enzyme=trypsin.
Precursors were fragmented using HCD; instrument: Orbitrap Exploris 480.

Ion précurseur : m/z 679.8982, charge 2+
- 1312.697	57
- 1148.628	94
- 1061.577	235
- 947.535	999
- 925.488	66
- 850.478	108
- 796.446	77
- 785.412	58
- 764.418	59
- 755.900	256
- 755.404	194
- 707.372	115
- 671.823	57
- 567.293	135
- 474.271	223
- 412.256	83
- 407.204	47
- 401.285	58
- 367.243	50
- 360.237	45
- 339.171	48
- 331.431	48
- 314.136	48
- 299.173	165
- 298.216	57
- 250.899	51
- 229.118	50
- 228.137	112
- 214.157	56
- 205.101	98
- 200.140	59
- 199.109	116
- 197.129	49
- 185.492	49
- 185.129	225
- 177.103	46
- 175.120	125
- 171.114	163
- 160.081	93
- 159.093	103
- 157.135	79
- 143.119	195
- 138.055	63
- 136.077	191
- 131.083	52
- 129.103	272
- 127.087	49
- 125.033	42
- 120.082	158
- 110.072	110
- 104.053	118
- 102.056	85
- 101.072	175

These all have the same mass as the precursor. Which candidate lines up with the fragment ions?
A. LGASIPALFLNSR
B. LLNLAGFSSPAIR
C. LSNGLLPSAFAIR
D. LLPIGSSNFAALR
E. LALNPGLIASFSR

Option E. The counts of b and y ions that match are 2 for A, 1 for B, 1 for C, 1 for D and 9 for E.

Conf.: 99%
Marked peaks:
175.120 y1
567.293 y5
850.478 y8
947.535 y9
474.271 y9++
1061.577 y10
185.129 b2
298.216 b3
412.256 b4
157.135 a2
299.173 internal ALN
120.082 Imm-F